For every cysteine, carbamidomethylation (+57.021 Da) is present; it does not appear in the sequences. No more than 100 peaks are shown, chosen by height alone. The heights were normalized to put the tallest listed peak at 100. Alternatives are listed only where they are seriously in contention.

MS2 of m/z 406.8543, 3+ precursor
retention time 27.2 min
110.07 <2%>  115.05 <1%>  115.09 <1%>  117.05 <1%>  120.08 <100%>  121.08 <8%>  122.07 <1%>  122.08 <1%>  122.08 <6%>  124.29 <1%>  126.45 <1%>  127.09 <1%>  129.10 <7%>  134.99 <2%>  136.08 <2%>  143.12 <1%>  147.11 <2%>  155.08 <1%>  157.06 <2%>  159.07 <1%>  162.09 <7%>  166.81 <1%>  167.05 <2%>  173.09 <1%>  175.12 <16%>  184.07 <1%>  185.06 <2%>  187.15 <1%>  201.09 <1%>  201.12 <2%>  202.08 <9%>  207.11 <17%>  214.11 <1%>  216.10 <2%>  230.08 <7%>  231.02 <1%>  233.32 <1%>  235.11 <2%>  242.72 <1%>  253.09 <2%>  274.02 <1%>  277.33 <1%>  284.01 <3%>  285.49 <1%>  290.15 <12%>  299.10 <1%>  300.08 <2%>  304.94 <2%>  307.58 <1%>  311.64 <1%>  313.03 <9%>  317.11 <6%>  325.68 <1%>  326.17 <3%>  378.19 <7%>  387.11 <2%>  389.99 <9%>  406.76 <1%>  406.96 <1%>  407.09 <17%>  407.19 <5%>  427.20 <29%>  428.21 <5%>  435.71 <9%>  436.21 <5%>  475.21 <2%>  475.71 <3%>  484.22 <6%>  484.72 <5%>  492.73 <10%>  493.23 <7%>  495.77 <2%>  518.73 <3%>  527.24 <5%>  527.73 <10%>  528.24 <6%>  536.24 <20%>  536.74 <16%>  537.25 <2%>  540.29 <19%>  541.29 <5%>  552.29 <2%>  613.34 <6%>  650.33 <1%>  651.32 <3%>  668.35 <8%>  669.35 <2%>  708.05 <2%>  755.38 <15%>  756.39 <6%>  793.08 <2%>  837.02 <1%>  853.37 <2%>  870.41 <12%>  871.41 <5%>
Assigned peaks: 175.12: y1 | 290.15: y2 | 427.20: y3 | 214.11: y3²⁺ | 540.29: y4 | 668.35: y5 | 755.38: y6 | 378.19: y6²⁺ | 870.41: y7 | 435.71: y7²⁺ | 492.73: y8²⁺ | 536.24: y9²⁺ | 235.11: b2 | 650.33: y5-H2O | 651.32: y5-NH3 | 325.68: y5-H2O²⁺ | 326.17: y5-NH3²⁺ | 853.37: y7-NH3 | 484.22: y8-NH3²⁺ | 527.24: y9-H2O²⁺ | 527.73: y9-NH3²⁺ | 207.11: a2 | 184.07: int SN-H2O | 202.08: int SN | 216.10: int SQ | 230.08: int ND | 253.09: int HD | 299.10: int SND-H2O | 317.11: int SND | 110.07: H immonium | 120.08: F immonium | 121.08: F immonium 13C | 428.21: y3 13C | 436.21: y7²⁺ 13C | 484.72: y8-NH3²⁺ 13C | 493.23: y8²⁺ 13C | 528.24: y9-NH3²⁺ 13C | 536.74: y9²⁺ 13C | 537.25: y9²⁺ 13C2 | 541.29: y4 13C | 669.35: y5 13C | 756.39: y6 13C | 871.41: y7 13C
Best candidate: FSNDSQLHDR
Match probability: 99%
Also possible: none
Modifications: none | Chemical formula: C50H75N17O19 | Calculated monoisotopic mass: 1217.5425 Da | Protein match: E3 ubiquitin-protein ligase RNF115 (RNF115, Q9Y4L5) | Position in protein: 292-301 | Organism: Homo sapiens | Residues the ladder does not order: none

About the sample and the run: Source organism: Homo sapiens. Proteolysis: trypsin. Fragmentation used: HCD.